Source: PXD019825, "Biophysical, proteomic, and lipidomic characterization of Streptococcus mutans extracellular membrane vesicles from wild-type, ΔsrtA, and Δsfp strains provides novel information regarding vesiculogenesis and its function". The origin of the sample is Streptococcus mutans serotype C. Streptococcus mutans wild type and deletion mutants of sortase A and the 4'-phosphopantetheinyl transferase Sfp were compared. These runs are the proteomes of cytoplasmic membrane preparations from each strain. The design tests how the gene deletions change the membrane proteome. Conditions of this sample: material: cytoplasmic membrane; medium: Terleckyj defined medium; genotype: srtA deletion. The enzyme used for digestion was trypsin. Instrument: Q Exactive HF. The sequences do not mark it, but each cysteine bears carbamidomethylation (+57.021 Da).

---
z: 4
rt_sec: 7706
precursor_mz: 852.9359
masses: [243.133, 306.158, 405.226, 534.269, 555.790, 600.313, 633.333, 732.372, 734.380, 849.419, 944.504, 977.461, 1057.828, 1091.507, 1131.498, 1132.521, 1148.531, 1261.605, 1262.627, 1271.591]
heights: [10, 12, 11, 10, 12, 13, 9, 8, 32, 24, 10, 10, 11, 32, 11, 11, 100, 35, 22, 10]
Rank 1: IVSQTTSNLTTAAQYAAIEALIGNQDTVEVMR, strong, 90%
Elemental formula: C145H242N40O52S; Error: -2.9 ppm; Share of listed intensity explained: 78%; Cleavages seen: 11 of 31; Source protein: Asparagine--oxo-acid transaminase (aspB, Q8DTM1); Protein positions: 264-295; Residues the ladder does not order: I1-L9, T10-L21, M31-R32
What each peak is:
1148.53: y10
1261.61: y11
734.38: y6
1091.51: y9
849.42: y7
306.16: y2
1131.50: y10-NH3
405.23: y3
977.46: y8
944.50: b9
534.27: y4
243.13: int(IE)
633.33: y5